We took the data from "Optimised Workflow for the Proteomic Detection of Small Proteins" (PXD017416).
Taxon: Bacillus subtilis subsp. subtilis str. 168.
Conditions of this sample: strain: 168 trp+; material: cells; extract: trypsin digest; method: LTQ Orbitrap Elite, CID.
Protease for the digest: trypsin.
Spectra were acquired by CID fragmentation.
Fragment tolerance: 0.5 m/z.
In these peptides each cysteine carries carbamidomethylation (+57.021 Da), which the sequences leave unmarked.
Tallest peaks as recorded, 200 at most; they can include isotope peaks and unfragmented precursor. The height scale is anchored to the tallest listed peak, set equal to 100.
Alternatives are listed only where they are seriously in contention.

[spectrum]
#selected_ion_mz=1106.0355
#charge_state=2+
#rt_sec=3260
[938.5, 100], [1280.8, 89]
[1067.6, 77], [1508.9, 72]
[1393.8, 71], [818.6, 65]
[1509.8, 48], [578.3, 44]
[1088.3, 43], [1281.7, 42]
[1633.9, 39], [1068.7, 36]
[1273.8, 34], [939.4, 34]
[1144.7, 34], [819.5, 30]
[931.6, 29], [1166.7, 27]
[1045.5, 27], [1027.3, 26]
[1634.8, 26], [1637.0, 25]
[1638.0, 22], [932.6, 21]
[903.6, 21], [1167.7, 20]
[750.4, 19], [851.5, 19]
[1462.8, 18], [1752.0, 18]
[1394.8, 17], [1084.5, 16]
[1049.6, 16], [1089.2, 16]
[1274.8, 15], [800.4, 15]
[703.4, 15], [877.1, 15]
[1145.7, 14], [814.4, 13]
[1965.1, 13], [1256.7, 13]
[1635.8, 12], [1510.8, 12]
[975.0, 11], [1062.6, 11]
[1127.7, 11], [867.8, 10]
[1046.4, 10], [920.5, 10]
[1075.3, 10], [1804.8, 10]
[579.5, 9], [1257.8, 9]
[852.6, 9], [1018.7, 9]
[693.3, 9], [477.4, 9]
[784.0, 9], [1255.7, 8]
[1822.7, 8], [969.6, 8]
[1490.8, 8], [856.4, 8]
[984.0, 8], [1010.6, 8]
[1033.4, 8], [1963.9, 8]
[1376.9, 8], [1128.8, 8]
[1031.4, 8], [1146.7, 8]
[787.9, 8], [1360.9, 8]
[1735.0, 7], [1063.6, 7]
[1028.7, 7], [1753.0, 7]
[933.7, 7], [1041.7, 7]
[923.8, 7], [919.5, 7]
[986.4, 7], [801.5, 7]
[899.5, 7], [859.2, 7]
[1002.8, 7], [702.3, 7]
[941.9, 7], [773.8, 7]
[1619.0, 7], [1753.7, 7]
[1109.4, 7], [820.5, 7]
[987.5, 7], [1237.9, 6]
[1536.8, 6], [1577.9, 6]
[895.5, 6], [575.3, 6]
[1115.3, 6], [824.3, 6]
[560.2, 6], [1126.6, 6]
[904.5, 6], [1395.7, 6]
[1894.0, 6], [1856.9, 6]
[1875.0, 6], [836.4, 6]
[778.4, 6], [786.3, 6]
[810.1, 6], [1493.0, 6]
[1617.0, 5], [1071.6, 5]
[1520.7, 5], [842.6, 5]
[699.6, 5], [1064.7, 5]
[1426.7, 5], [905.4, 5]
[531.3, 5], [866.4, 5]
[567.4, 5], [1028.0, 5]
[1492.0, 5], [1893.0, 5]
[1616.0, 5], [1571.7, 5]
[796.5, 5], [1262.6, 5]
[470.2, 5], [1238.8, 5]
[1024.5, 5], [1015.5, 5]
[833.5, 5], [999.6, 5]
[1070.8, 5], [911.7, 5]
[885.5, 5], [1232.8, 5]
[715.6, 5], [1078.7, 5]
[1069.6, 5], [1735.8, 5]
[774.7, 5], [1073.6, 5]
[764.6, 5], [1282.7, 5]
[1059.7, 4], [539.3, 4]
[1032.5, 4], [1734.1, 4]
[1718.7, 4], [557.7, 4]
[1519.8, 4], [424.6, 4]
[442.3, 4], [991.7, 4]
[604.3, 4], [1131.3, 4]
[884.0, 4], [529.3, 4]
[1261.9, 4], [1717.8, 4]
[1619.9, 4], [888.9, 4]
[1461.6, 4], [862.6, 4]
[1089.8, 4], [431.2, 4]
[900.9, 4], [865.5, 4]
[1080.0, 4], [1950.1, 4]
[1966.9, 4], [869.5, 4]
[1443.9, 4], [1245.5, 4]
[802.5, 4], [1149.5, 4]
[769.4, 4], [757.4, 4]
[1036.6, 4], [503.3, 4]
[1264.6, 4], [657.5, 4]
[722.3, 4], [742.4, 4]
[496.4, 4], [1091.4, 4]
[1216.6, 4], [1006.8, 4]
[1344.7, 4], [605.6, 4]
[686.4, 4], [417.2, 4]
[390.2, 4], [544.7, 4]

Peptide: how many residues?
Number of residues: 22.

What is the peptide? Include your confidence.
SASTLDKDLNVESTGDTSAATK (very high, 99%)

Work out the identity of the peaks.
y4 390.2
b5-H2O 442.3
y5 477.4
b6 575.3
y6 578.3
y6 iso1 579.5
b7-NH3 686.4
y7 693.3
b7 703.4
y8 750.4
b8-H2O 800.4
b8 818.6
b8 iso1 819.5
y9-H2O 833.5
y9 851.5
y9 iso1 852.6
a9 903.6
y10-H2O 920.5
b9 931.6
b9 iso1 932.6
y10 938.5
y10 iso1 939.4
y20 2+ 1027.3
b10-NH3 1028.7
b10 1045.5
b10 iso1 1046.4
y11-H2O 1049.6
y21 2+ 1062.6
y11 1067.6
y11 iso1 1068.7
b11-NH3 1127.7
b11-NH3 iso1 1128.8
b11 1144.7
b11 iso1 1145.7
y12 1166.7
y12 iso1 1167.7
b12-H2O 1255.7
b12-NH3 1256.7
b12-NH3 iso1 1257.8
b12 1273.8
b12 iso1 1274.8
y13 1280.8
y13 iso1 1281.7
b13 1360.9
y14 1393.8
y14 iso1 1394.8
b14-H2O 1443.9
y15-H2O or a15 1490.8
y15 1508.9
y15 iso1 1509.8
y16-H2O 1619.0
b16 1633.9
b16 iso1 1634.8
y16 1637.0
y16 iso1 1638.0
y17 1752.0
y17 iso1 1753.0
b19-H2O 1875.0
b19 1893.0
b19 iso1 1894.0
b20 1963.9

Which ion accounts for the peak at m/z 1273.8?
The ion observed at m/z 1273.8 is b12. It represents the first 12 residues (SASTLDKDLNVE), charge 1+.

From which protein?
Large ribosomal subunit protein uL18 (rplR, P46899), residues 55 to 76.